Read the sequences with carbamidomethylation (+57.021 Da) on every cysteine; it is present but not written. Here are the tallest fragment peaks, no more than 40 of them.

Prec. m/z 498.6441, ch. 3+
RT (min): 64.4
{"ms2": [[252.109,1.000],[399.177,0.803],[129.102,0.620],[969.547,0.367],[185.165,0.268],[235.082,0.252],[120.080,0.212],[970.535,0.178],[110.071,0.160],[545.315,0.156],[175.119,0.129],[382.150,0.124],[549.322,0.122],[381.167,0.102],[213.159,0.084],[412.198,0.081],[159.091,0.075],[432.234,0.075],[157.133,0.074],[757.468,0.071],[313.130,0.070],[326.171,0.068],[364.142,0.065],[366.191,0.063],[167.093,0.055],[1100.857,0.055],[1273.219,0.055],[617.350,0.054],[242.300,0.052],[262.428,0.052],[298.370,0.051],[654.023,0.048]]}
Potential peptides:
1) IVALKPDLVIAWR | high, 99%
PTMs: none
Chemical formula: C72H120N18O16
Bonds covered: 7 of 12
Protein's organism: Escherichia coli
Fragment matches: 969.547 y8 | 185.165 a2 | 545.315 y4 | 175.119 y1 | 549.322 y9(2+) | 213.159 b2 | 159.091 imm(W) | 432.234 y3 | 757.468 y6 | 326.171 int. PDL

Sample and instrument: Species of origin: Escherichia coli. The digesting enzyme was trypsin. Fragment spectra were generated by HCD and measured on Q Exactive.